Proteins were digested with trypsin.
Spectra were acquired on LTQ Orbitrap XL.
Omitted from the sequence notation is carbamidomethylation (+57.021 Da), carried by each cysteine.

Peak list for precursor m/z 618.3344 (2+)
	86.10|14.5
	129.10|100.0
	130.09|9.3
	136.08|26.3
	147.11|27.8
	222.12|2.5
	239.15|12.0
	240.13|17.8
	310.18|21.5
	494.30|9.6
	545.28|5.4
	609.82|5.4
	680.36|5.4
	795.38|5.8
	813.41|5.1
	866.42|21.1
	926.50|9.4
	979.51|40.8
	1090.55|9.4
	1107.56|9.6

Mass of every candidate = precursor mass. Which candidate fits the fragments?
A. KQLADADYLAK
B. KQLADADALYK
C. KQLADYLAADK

Answer: B
Number of matched b and y ions: 8 for A, 11 for B and 7 for C.

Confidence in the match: almost certain, 99%
Assigned peaks: 86.10 -> imm(L/I), 129.10 -> y1-H2O, 130.09 -> y1-NH3, 136.08 -> imm(Y), 147.11 -> y1, 239.15 -> b2-H2O, 240.13 -> b2-NH3, 310.18 -> y2, 494.30 -> y4, 545.28 -> b10 2+, 609.82 -> p-NH3 2+, 680.36 -> y6, 795.38 -> y7, 813.41 -> b8, 866.42 -> y8, 926.50 -> b9, 979.51 -> y9, 1090.55 -> y10-NH3, 1107.56 -> y10